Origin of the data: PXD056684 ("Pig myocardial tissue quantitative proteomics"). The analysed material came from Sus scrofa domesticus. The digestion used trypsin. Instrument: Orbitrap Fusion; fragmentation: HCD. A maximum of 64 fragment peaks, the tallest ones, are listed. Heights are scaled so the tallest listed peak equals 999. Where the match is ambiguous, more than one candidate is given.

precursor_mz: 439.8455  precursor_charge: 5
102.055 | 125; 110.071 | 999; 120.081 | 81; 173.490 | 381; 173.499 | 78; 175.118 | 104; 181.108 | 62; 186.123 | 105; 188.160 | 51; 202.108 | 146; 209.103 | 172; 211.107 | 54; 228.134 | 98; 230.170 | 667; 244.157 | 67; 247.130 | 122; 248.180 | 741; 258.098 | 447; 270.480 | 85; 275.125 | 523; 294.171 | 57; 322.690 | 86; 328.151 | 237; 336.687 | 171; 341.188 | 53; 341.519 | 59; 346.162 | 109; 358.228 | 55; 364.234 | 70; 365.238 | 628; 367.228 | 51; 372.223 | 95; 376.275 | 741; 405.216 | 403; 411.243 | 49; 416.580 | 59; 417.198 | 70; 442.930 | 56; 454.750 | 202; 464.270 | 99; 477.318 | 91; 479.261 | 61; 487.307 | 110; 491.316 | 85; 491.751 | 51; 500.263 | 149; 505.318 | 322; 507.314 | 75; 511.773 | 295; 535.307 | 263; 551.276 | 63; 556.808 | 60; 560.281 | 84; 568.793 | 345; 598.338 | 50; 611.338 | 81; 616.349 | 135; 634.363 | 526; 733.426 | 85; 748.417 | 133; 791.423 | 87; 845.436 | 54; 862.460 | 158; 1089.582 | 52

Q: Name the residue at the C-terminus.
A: K, lysine.

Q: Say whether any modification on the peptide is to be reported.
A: Yes, this peptide carries a TMT 6/10/11-plex tag on the N-terminus and a TMT 6/10/11-plex tag on K15.

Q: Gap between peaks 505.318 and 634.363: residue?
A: The observed gap, 129.045, agrees with the residue mass of glutamate (E), 129.043.

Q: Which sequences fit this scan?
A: (+229.16)-HHAAYVNNLNVVEEK(+229.16)
Probability: 99%

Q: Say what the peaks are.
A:
376.275	y(1)
505.318	y(2)
634.363	y(3)
733.426	y(4)
367.228	b(1)
405.216	b(5)^2+
270.480	b(5)^3+
454.750	b(6)^2+
511.773	b(7)^2+
341.519	b(7)^3+
568.793	b(8)^2+
487.307	y(2)-18
244.157	y(2)-18^2+
616.349	y(3)-18
560.281	b(8)-17^2+
102.055	immonium E
110.071	immonium H
230.170	tag ion

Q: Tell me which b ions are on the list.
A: b1, b5, b6, b7 and b8.

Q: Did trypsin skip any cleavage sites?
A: Count: 0.